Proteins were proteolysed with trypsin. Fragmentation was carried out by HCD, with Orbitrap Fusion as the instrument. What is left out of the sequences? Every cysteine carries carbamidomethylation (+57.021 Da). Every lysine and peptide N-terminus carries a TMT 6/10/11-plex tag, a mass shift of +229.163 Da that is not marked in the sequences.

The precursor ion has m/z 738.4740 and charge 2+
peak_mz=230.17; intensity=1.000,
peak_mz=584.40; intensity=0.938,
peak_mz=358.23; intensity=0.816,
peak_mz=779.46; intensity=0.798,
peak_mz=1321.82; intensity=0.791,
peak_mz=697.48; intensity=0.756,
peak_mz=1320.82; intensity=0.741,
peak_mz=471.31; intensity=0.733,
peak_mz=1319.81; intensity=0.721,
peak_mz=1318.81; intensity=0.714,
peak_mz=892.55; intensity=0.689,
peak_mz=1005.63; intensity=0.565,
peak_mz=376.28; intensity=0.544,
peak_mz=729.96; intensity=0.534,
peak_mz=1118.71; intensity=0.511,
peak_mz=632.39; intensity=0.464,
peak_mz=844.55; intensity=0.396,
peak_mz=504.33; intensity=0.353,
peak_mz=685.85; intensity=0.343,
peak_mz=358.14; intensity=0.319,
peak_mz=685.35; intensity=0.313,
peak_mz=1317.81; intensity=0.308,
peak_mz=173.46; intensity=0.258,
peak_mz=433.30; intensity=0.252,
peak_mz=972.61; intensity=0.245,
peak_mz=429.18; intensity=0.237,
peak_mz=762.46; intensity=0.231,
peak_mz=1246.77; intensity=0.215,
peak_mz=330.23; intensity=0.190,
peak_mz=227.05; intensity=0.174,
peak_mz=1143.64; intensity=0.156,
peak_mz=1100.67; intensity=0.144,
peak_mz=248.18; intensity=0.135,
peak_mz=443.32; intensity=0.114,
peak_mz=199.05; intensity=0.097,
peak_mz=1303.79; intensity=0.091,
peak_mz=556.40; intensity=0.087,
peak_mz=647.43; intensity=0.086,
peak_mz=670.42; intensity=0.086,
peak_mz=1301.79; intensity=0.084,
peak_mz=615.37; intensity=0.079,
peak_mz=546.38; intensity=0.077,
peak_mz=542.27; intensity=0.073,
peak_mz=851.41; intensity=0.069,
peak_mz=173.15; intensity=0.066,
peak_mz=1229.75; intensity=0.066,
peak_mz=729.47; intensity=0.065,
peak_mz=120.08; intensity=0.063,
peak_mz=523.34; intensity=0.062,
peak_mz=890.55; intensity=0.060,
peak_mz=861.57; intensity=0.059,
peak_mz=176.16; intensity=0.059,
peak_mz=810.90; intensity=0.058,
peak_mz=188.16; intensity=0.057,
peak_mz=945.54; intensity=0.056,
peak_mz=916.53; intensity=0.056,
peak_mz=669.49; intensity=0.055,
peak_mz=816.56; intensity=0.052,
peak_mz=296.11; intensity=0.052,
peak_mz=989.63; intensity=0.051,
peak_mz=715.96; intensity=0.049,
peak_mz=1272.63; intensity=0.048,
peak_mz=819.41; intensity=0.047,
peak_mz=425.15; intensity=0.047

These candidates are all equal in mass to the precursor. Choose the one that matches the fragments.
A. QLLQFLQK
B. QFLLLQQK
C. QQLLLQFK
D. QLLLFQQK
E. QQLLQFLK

D, QLLLFQQK.

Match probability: 99%
Identified fragments: 376.28 (y1) | 504.33 (y2) | 632.39 (y3) | 779.46 (y4) | 892.55 (y5) | 1005.63 (y6) | 1118.71 (y7) | 358.23 (b1) | 471.31 (b2) | 584.40 (b3) | 697.48 (b4) | 844.55 (b5) | 972.61 (b6) | 1100.67 (b7) | 615.37 (y3-NH3) | 330.23 (a1) | 443.32 (a2) | 556.40 (a3) | 669.49 (a4) | 816.56 (a5) | 729.47 (precursor-H2O++) | 729.96 (precursor-NH3++) | 120.08 (immonium F) | 230.17 (intact tag)